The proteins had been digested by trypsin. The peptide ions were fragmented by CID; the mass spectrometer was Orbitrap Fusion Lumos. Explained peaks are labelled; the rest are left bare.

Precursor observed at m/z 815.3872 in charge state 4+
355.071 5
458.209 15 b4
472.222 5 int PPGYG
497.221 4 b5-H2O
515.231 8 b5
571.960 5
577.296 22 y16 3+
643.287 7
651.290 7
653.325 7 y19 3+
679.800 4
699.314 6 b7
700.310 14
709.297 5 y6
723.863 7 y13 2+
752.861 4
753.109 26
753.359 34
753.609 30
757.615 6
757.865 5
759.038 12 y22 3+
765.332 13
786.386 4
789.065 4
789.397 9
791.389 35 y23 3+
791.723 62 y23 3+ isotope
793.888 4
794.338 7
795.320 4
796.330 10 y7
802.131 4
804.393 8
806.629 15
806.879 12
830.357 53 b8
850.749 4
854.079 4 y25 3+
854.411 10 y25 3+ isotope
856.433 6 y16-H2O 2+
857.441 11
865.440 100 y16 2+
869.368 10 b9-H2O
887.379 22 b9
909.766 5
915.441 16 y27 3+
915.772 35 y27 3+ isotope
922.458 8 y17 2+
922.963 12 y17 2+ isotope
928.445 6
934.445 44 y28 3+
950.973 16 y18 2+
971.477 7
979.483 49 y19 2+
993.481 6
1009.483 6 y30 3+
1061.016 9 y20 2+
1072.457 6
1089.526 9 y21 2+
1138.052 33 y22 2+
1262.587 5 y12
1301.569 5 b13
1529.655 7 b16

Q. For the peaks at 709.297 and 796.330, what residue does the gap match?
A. A residue mass of 87.032, that of serine (S), matches the observed gap of 87.033.

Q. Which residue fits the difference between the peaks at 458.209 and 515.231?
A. Peak-to-peak difference 57.022; matches glycine (G), residue mass 57.021.

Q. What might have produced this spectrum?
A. MTPQGPSMGPPGYGGNPSVR[+28.0313]PGLAQSGM[+15.9949]DQSR (probable, 90%)